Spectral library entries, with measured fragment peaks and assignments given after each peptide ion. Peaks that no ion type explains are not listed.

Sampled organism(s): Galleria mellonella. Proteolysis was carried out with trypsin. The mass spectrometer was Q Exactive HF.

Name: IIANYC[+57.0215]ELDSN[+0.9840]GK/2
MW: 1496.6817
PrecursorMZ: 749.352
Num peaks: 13
204.135 40 y2
227.176 100 b2
319.162 28 y3
403.164 17 int. C[+57.0215]EL
406.194 66 y4
521.222 46 y5
634.303 37 y6
763.348 43 y7
923.380 64 y8
960.443 26 b8-NH3
1086.440 62 y9
1200.477 42 y10
1271.532 89 y11
ID confidence: 0.99

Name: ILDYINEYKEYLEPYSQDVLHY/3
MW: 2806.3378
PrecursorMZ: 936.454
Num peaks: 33
227.176 27 b2
233.129 24 int. PY-CO
244.093 13 int. NE
251.104 15 int. YS
251.151 10 int. LH
261.124 13 int. PY
279.099 13 int. DY
319.141 69 y2
331.126 10 int. SQD
342.204 53 b3
392.182 24 int. LDY
407.158 14 int. NEY
432.225 17 y3
477.271 21 a4
505.270 20 b4
520.242 10 int. YINE
531.296 10 y4
561.266 30 y9++
591.244 27 int. PYSQD
646.325 14 y5
690.310 12 int. PYSQDV
757.365 9 y6-NH3
843.400 11 y7-H2O
861.415 49 y7
1024.478 26 y8
1103.511 9 y9-H2O
1121.529 100 y9
1232.559 15 y10-H2O
1250.575 22 y10
1281.641 24 b10
1291.097 9 y20++
1363.661 14 y11
1444.709 14 b11
ID confidence: 0.99